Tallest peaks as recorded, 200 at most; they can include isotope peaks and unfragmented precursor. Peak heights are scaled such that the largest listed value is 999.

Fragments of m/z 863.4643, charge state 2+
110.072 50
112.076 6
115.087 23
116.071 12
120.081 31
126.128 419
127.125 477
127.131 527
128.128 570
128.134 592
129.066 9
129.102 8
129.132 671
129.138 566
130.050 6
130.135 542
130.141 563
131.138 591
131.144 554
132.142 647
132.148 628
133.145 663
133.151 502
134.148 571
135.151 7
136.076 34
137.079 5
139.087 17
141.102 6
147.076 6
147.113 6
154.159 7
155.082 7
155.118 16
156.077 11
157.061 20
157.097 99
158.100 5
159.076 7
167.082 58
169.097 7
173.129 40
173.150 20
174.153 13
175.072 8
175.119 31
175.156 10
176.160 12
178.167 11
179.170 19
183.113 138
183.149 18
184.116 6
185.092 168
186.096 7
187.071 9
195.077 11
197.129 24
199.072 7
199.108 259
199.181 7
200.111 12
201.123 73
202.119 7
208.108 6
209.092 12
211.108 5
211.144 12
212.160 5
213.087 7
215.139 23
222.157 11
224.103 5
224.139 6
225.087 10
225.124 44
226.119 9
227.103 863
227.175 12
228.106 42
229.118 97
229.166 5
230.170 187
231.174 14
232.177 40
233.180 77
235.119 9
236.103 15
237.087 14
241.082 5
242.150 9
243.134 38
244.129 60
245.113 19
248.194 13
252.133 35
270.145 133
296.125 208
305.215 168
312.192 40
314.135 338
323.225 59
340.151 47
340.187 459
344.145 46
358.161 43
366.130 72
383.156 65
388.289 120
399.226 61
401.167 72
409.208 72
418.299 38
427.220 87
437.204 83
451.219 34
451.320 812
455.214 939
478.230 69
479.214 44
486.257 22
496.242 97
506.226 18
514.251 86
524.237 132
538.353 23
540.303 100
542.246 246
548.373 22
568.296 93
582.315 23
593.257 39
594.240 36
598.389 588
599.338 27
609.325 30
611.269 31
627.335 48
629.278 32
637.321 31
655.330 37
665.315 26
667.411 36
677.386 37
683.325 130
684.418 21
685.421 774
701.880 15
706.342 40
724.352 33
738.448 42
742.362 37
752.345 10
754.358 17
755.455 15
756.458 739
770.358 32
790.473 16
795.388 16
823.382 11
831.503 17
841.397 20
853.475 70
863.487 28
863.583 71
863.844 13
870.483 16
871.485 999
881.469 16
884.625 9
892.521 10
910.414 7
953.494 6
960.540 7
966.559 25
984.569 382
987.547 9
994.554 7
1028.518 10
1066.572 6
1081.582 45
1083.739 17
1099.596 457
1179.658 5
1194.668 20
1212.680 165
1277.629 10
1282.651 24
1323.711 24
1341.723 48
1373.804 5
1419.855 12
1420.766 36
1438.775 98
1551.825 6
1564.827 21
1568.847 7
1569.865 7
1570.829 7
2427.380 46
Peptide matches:
1. LSSPELDIDASFK[+304.2071] - secure
PTMs: a TMTpro tag on K13 | Molecular formula: C71[13C]7H125N15[15N]2O26 | Calculated mass: 1724.9157 Da | Mass error: -1.0 ppm | Protein match: Titin (TTN, A0A9F5I8Y1) | Precursor neutral mass: 1724.914 Da | Stretches of unproven order: L1-S2
Peak labels:
451.320 y1
598.389 y2
685.421 y3
756.458 y4
871.485 y5
984.569 y6
1099.596 y7
1212.680 y8
1341.723 y9
1438.775 y10
201.123 b2
514.251 b5
627.335 b6
742.362 b7
667.411 y3-H2O
738.448 y4-H2O
853.475 y5-H2O
966.559 y6-H2O
1081.582 y7-H2O
1194.668 y8-H2O
1323.711 y9-H2O
1420.766 y10-H2O
183.113 b2-H2O
270.145 b3-H2O
496.242 b5-H2O
609.325 b6-H2O
724.352 b7-H2O
173.129 a2
486.257 a5
599.338 a6
147.076 int SS-CO
157.061 int SS-H2O
157.097 int SP-CO
159.076 int AS
167.082 int SP-H2O
175.072 int SS
185.092 int SP
187.071 int DA
199.108 int PE-CO
209.092 int PE-H2O
215.139 int EL-CO
225.124 int EL-H2O
227.103 int PE
229.118 int LD
243.134 int EL
296.125 int SPE-H2O
314.135 int SPE
340.151 int ELD-H2O
340.187 int PEL
344.145 int DID
358.161 int ELD
401.167 int SSPE
427.220 int SPEL
455.214 int PELD
568.296 int PELDI
683.325 int PELDID
120.081 F immonium
305.215 tag ion
126.128 reporter
127.125 reporter
127.131 reporter
128.128 reporter
128.134 reporter
129.132 reporter
129.138 reporter
130.135 reporter
130.141 reporter
131.138 reporter
131.144 reporter
132.142 reporter
132.148 reporter
133.145 reporter
133.151 reporter
134.148 reporter
135.151 reporter
158.100 int SP-CO M+1
184.116 b2-H2O M+1
186.096 int SP M+1
200.111 int PE-CO M+1
228.106 int PE M+1

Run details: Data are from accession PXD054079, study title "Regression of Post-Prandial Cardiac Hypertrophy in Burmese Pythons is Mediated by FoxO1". Organism of origin: Python bivittatus. Recorded for this sample: material: heart ventricle tissue; mixed: pooled feeding timepoints (TMT multiplex). Protease for the digest: trypsin. Source instrument: Q Exactive HF-X. Fragment m/z values are singly charged equivalents where a charge could be assigned, and as recorded otherwise.